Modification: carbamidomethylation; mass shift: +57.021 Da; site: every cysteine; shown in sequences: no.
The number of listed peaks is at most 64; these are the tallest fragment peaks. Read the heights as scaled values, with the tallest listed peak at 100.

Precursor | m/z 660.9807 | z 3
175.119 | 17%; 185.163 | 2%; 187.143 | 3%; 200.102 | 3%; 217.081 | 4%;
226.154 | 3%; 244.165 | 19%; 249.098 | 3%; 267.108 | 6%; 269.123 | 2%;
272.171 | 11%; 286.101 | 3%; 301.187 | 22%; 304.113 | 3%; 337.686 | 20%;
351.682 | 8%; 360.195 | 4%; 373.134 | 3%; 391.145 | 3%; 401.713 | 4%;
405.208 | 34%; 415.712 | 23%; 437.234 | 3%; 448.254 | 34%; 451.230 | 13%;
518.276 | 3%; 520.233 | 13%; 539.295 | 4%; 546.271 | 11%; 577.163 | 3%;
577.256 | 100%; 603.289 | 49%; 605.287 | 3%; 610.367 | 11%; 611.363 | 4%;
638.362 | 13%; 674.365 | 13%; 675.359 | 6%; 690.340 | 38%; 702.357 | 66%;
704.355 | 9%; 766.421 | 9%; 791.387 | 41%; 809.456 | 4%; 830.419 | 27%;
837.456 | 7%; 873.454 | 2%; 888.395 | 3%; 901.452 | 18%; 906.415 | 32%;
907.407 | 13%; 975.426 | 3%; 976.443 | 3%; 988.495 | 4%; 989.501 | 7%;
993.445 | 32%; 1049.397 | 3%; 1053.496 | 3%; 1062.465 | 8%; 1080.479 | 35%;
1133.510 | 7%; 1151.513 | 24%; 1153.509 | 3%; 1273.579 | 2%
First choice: M(+15.99)RELGVQASSDTIGDTER
Match probability: 0.99
Mods: oxidation on M1 | Formula: C78H133N25O33S | Theoretical neutral mass: 1979.9218 Da | Matched intensity: 76%
Peak annotations: y1 (175.119), int(QA) (200.102), int(DT) (217.081), int(SDT-18) (286.101), int(SDT) (304.113), b6(2+) (351.682), int(SSDT) (391.145), y3 (405.208), b7(2+) (415.712), b8(2+) (451.230), a4 (518.276), y4 (520.233), b5-64 (539.295), b4 (546.271), y5 (577.256), b5 (603.289), b6-64 (638.362), a6 (674.365), y6 (690.340), b6 (702.357), b7-64 (766.421), y7 (791.387), b7 (830.419), b8-64 (837.456), a8 (873.454), y8-18 (888.395), b8 (901.452), y8 (906.415), y9-18 (975.426), y9 (993.445), y10-18 (1062.465), y10 (1080.479), y11-18 (1133.510), y11 (1151.513), b12-18 (1273.579)

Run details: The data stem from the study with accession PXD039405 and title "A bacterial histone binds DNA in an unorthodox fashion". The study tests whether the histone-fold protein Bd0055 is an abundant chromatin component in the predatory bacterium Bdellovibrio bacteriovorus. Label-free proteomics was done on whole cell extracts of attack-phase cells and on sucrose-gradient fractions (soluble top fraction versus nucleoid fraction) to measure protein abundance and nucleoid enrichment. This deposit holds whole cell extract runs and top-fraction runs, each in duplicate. The sample: organism: Bdellovibrio bacteriovorus; material: cells; extract: whole cell extract; method: Q Exactive, HCD, 120 min gradient. Digestion: trypsin. Tandem mass spectra were obtained by HCD.